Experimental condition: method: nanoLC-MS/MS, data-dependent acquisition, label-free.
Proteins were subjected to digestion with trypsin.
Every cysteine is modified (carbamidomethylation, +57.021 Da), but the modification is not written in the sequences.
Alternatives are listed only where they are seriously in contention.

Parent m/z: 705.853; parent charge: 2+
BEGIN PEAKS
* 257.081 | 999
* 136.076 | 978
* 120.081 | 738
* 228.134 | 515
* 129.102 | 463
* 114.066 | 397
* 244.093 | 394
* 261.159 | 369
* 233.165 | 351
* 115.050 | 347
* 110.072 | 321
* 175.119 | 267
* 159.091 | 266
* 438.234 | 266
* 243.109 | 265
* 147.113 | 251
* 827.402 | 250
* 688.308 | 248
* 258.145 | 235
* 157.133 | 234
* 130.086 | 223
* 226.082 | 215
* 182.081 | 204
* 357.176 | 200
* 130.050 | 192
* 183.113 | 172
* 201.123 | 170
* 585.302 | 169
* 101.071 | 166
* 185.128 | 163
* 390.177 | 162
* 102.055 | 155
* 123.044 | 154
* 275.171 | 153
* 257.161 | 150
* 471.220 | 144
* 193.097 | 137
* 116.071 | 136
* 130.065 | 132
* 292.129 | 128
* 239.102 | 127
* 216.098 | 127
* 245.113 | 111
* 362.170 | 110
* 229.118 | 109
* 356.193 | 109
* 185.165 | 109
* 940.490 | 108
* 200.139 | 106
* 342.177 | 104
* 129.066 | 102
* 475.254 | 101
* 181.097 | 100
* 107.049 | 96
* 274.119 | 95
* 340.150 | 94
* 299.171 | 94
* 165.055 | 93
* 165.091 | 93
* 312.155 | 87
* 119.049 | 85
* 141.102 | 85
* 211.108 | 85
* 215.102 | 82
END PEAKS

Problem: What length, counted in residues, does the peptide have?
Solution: A total of 11 residues.

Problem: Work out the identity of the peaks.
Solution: {"y1+": 147.113, "y2+": 275.171, "y3+": 438.234, "y4+": 585.302, "y6+": 827.402, "y7+": 940.490, "b1+": 115.050, "b2+": 228.134, "b3+": 342.177, "b4+": 471.220, "y1-H2O+": 129.102, "y1-NH3+": 130.086, "y2-H2O+": 257.161, "y2-NH3+": 258.145, "a2+": 200.139, "int(INQ)": 356.193, "int(LNE)": 357.176, "int(NQF)": 390.177, "imm(Q)": 101.071, "imm(E)": 102.055, "imm(F)": 120.081, "imm(Y)": 136.076}

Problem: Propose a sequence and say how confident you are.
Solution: [+43.0058]-ALNEINQFYQK, probability 85%

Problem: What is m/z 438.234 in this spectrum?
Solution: Assignment for m/z 438.234: y3+, i.e. the last 3 residues (YQK), charge 1+.